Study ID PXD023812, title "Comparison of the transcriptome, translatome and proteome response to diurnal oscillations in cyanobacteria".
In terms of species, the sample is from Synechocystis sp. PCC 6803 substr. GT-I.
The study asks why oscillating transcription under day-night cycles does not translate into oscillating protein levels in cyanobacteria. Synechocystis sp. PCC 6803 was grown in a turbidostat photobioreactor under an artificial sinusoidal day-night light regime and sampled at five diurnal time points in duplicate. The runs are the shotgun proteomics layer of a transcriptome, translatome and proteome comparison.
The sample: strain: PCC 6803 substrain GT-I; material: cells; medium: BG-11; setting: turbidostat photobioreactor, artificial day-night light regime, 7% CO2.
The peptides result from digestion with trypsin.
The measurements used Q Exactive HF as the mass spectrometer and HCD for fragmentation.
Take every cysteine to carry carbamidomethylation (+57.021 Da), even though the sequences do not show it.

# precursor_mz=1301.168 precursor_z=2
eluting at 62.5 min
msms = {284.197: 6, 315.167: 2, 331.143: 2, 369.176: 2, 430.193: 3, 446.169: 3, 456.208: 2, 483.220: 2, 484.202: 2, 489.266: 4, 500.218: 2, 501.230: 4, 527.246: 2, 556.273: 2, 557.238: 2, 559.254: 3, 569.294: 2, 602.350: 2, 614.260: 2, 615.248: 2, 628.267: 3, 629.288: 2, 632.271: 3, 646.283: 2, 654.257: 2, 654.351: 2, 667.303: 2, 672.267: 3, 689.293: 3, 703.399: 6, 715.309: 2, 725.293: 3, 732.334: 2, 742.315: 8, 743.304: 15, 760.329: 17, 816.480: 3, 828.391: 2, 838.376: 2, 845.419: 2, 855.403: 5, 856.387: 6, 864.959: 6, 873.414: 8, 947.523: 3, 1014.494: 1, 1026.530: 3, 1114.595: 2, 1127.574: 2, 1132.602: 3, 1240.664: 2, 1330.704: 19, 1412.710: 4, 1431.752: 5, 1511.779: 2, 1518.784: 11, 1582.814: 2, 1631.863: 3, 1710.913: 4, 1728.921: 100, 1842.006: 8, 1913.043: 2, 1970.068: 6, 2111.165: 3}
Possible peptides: {"NSLDAMGAIPISTPTGQMITLGDVAK": 0.99}
Formula: C111H189N29O38S2
Intensity explained: 81%
Backbone bonds with an ion: 17 of 25
Assigned peaks:
315.167,b3+
331.143,AMGA internal
430.193,b4+
483.220,b5-H2O+
484.202,b5-NH3+
489.266,y5+
501.230,b5+
602.350,y6+
614.260,b6-H2O+
615.248,b6-NH3+
632.271,b6+
672.267,b7-NH3+
689.293,b7+
703.399,y7+
732.334,a8+
742.315,b8-H2O+
743.304,b8-NH3+
760.329,b8+
816.480,y8+
845.419,a9+
855.403,b9-H2O+
856.387,b9-NH3+
864.959,y17++
873.414,b9+
947.523,y9+
1114.595,y11-H2O+
1132.602,y11+
1330.704,y13+
1431.752,y14+
1518.784,y15+
1631.863,y16+
1710.913,y17-H2O+
1728.921,y17+
1842.006,y18+
1913.043,y19+
1970.068,y20+